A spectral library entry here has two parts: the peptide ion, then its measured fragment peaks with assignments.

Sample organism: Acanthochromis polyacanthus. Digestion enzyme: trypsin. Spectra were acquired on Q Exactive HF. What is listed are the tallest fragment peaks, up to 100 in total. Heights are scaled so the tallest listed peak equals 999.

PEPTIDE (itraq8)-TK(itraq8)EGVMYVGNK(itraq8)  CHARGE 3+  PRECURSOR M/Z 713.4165
101.071 30
101.088 38
104.053 21 imm. M
105.095 23
110.072 266
112.087 21
129.102 33
130.068 30
136.076 88 imm. Y
139.086 190
141.093 61
141.103 162
143.100 296
145.110 256
147.108 224
149.116 195
157.097 127
158.081 36
158.093 24
159.104 60
160.088 106
161.110 206
162.095 90
163.098 110
163.111 31
165.117 123
166.102 81
170.100 21
175.119 224
187.090 24
187.127 25
188.110 34
188.152 31
191.122 23
200.182 24
201.183 999
203.184 164
205.190 424
219.194 653
221.194 114
223.201 281
235.144 22
267.115 20
276.168 46
288.203 114
290.147 31
305.210 220 tag ion
318.177 20
322.129 19
323.220 226
362.233 31
374.232 41
388.245 23
388.287 29
390.302 23
392.243 29
406.258 58 b1
418.296 110
419.783 31 b2^2+
434.251 60 y5-NH3^2+
442.272 32
451.316 222 y1
461.304 23
484.302 83 b3^2+
512.812 113 b4^2+
548.349 104
561.851 32
562.349 182 b5^2+
565.362 52 y2
602.358 72
613.875 24
615.354 21
620.376 28
622.380 262 y3
627.369 21
627.869 176 b6^2+
628.863 36
692.384 19
695.402 63
700.377 28
709.401 91 b7^2+
721.449 113 y4
729.400 27
819.492 23
844.450 22
884.517 66 y5
905.509 23
917.513 68
918.502 54
918.987 39
950.527 22
960.536 24
994.590 40
1015.554 51 y6
1024.615 20 b4
1123.634 99
1171.643 27 y8
1209.652 23
1529.863 24
1530.845 21
Assignment confidence: 99%

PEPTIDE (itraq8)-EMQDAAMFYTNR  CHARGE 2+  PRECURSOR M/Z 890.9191
101.071 35 imm. Q
101.088 38
104.053 115 imm. M
112.087 73 imm. R-NH3
136.076 158 imm. Y
139.087 120
141.093 37
141.103 150
143.100 177
145.110 204
147.108 194
149.116 155
157.073 23
157.096 54
158.092 82 y1-NH3
159.104 29
160.088 31
161.111 109
162.095 21
163.098 41
165.117 71
166.102 39
175.119 431 y1
188.110 14
188.151 24
201.183 704
203.184 99
205.190 258
216.098 33 TN internal
219.194 347
221.195 53
223.201 129
255.110 43
258.108 28 DAA internal
265.118 23 YT internal
272.135 131 y2-NH3
289.162 78 y2
304.277 38
305.210 117 tag ion
311.140 24 FY internal
347.109 38
356.155 45
373.182 87 y3-NH3
376.244 22
390.209 91 y3
406.258 123 a1
418.292 25
420.237 27
433.255 87
434.253 999 b1
451.312 70
487.330 29
519.216 26
536.244 52 y4-NH3
537.306 63
553.273 136 y4
565.294 210 b2
582.318 34
590.194 20
661.225 18
665.353 26 a3
683.312 28 y5-NH3
693.356 114 b3
700.343 104 y5
808.380 294 b4
831.381 112 y6
859.939 37
879.417 110 b5
881.920 14 precursor-H2O^2+
882.408 38 precursor-NH3^2+
902.419 123 y7
950.454 220 b6
956.422 27 y8-NH3
973.456 557 y8
1053.464 32
1071.445 25
1081.495 173 b7
1088.481 179 y9
1198.528 14 y10-H2O
1199.519 48 y10-NH3
1201.554 25
1216.544 168 y10
1228.557 91 b8
1303.536 22
1347.584 324 y11
1391.615 15 b9
1458.613 83
1459.615 96
1475.729 44
1476.629 424
1558.615 25
1559.642 28
1562.652 87
1614.678 24
1618.704 28
1622.704 35
1632.708 66
1635.731 25
1636.728 98
1640.744 57
Assignment confidence: 99%